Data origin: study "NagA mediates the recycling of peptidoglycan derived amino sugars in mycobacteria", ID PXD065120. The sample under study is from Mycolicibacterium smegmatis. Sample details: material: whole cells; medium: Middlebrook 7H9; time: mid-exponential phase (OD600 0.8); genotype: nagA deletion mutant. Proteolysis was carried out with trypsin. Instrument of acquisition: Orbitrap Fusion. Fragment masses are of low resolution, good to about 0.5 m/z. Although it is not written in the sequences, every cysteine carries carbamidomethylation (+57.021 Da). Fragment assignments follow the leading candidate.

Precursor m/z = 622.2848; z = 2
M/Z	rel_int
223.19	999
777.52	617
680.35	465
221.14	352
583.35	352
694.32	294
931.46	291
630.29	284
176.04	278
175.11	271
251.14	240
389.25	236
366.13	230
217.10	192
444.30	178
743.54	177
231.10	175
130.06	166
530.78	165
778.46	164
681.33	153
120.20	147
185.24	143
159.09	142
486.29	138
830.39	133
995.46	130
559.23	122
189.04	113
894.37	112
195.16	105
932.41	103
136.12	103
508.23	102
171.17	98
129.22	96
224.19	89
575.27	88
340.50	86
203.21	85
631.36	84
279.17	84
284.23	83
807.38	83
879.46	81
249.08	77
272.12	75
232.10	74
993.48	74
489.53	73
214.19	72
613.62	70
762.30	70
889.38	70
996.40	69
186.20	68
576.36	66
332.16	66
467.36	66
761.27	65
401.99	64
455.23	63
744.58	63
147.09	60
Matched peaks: 175.11 y1; 221.14 a2; 231.10 b2-H2O; 249.08 b2; 272.12 y2-H2O; 332.16 b3-H2O; 508.23 y4; 694.32 y6; 807.38 y7; 894.37 y8; 995.46 y9; 996.40 y9+i
Peptide call: FTTSLADM(ox)ADR
Probability correct: 99%
PTMs: oxidation on M8
Monoisotopic mass: 1242.5551 Da
Precursor mass error: -0.0 ppm
Protein: 3-hydroxybutyryl-CoA dehydrogenase FadB2 (fadB2, I7F734)
Protein positions: 75-85
Species: Mycolicibacterium smegmatis
Residues whose order the peaks leave open: F1-T2, A6-D7, M8-D10